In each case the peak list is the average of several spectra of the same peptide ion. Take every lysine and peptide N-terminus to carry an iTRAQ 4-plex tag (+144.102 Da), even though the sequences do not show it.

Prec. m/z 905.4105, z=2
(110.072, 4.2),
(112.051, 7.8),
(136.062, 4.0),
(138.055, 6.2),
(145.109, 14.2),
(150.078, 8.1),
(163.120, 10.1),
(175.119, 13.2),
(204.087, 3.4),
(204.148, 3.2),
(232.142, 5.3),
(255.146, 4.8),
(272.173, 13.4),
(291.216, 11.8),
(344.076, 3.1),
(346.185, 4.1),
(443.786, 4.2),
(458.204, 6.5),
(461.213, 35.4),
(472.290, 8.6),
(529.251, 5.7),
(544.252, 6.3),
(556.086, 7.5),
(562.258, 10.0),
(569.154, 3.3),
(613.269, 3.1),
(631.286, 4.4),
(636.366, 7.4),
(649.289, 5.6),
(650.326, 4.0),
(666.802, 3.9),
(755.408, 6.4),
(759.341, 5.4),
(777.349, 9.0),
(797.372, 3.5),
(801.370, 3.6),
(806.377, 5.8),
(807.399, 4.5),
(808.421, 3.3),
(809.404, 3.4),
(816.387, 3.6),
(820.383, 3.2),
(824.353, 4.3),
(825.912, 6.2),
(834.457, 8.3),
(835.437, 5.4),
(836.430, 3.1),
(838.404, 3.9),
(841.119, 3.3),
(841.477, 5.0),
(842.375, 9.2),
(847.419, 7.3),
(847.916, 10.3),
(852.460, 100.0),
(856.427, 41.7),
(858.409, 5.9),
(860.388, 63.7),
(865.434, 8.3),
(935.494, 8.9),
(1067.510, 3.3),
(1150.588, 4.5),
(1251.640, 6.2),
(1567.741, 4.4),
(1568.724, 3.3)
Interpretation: SNDTSQT[Phospho]PPGETVPR
Posterior probability: 99%
Alternatives: none in contention
PTMs: phosphorylation on T7
Calculated mass: 1808.8064 Da
Matched intensity: 64%
Source protein: Calpastatin (Cast, P51125)
Protein positions: 473-487
Protein's organism: Mus musculus
Assigned peaks: 145.11 (cleaved tag), 175.12 (y1), 204.15 (a1), 232.14 (b1), 255.15 (y2-NH3), 272.17 (y2), 346.19 (b2), 461.21 (b3), 472.29 (y4), 544.25 (b4-H2O), 562.26 (b4), 631.29 (b5-H2O), 649.29 (b5), 666.80 (y12-NH3^2+), 755.41 (y7), 759.34 (b6-H2O), 777.35 (b6), 835.44 (y8-NH3), 836.43 (y8-NH3 iso1), 852.46 (y8), 856.43 (precursor-H3PO4^2+), 860.39 (b7-H3PO4), 935.49 (y9-H3PO4), 1150.59 (y11-H3PO4), 1251.64 (y12-H3PO4)

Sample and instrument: The biological source of the sample is Mus musculus. Acquired with HCD fragmentation.